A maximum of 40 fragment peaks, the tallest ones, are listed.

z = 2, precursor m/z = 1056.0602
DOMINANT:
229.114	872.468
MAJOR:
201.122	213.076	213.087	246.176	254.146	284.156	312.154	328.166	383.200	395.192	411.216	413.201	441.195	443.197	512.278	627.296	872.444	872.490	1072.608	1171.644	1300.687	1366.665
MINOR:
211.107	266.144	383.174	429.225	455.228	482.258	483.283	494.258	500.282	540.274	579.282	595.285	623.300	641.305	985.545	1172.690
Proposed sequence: VEVTAPDVEVSLPSVEVDVK [0.90]
Modified residues: none; Molecular formula: C93H155N21O34; Calculated monoisotopic mass: 2110.1045 Da; Error: +0.6 ppm; Matched intensity: 50%; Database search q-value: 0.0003; From protein: Protein AHNAK2 (AHNAK2, Q8IVF2); Location: 2270-2289; Taxon: Homo sapiens; Measured neutral mass: 2110.106 Da; Order not fixed by the main ion series: V1-E2, V3-T4, A5-V8, V10-S11, P13-D18, V19-K20
Explained peaks: {"201.122": "a2", "211.107": "b2-H2O", "229.114": "b2", "246.176": "y2", "284.156": "internal-PSV", "312.154": "internal-PDV", "411.216": "b4-H2O", "413.201": "internal-PSVE", "429.225": "b4", "441.195": "internal-PDVE", "482.258": "b5-H2O", "627.296": "internal-PDVEVS", "872.468": "y8", "985.545": "y9", "1171.644": "y11", "1300.687": "y12"}

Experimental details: Sampled organism(s): Homo sapiens. Enzyme: trypsin. Source instrument: TripleTOF 5600.